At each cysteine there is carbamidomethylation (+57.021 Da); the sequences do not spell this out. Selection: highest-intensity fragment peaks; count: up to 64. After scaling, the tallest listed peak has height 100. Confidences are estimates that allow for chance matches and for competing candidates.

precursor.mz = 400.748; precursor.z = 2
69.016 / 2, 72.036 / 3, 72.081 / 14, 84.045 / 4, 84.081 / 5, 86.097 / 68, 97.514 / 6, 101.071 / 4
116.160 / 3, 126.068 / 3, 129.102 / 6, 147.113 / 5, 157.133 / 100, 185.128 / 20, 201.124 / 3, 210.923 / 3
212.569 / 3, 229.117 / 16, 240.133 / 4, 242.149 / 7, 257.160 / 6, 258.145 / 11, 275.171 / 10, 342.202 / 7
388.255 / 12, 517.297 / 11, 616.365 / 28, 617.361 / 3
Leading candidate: AIVELQK
How sure: 0.98
Runners-up: none
Modifications: none
Theoretical neutral mass: 799.4804 Da
Intensity explained: 92%
Cleavages seen: 5 of 6
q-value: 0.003
Protein: Malate dehydrogenase (C3747_335g15, A0A2V2VB61)
Residues: 301-307
Observed mass: 799.481 Da
Order not fixed by the main ion series: A1-I2
Peak assignments:
72.081  immonium V
84.045  immonium E-H2O
84.081  immonium K-NH3
86.097  immonium L/I
101.071  immonium Q
129.102  y1-H2O
147.113  y1
157.133  a2
185.128  b2
201.124  int VE-CO
229.117  int VE
242.149  int LQ
257.160  y2-H2O
258.145  y2-NH3
275.171  y2
342.202  int IVE
388.255  y3
517.297  y4
616.365  y5

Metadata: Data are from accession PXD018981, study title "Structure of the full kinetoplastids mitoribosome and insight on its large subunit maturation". The study covers Leishmania tarentolae and Trypanosoma cruzi cruzi. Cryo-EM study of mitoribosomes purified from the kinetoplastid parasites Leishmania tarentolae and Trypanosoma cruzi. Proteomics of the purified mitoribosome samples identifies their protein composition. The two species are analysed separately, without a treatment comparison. enzyme=trypsin. Analysis was carried out on Q Exactive.